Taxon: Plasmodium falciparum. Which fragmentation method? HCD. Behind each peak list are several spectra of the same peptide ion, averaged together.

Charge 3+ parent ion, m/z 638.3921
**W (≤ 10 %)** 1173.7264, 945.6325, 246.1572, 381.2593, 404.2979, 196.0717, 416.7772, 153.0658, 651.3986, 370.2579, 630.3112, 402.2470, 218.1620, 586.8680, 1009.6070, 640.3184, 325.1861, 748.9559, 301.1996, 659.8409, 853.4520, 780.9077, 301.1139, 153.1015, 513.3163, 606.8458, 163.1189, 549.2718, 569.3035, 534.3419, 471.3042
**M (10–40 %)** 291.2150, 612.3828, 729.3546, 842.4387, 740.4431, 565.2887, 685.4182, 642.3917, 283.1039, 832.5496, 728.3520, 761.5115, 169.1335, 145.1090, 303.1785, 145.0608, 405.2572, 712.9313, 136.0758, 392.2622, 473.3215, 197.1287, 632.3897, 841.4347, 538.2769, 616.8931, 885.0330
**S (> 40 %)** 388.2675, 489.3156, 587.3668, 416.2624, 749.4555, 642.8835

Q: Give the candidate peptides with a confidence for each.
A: (itraq4)-TGIPVQPMLAK(itraq4)PTK(itraq4)
Confidence: 0.99

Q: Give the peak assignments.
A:
291.22,y1
392.26,y2
489.32,y3
761.51,y4
381.26,y4^2+
832.55,y5
416.78,y5^2+
945.63,y6
473.32,y6^2+
1173.73,y8
587.37,y8^2+
651.40,y9^2+
749.46,y11^2+
246.16,b1
303.18,b2
416.26,b3
513.32,b4
612.38,b5
740.44,b6
712.93,b11^2+
471.30,y3-H2O
642.39,y9-H2O^2+
642.88,y9-NH3^2+
218.16,a1
388.27,a3
632.39,precursor-H2O^3+
169.13,internal PV-CO
197.13,internal PV
325.19,internal PVQ
370.26,internal K(itraq4)P
685.42,internal PMLAK(itraq4)
145.11,cleaved tag

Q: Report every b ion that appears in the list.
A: b1, b2, b3, b4, b5, b6 and b11.

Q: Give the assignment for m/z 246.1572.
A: m/z 246.1572 is assigned as b1, that is, the first residue (T), charge 1+.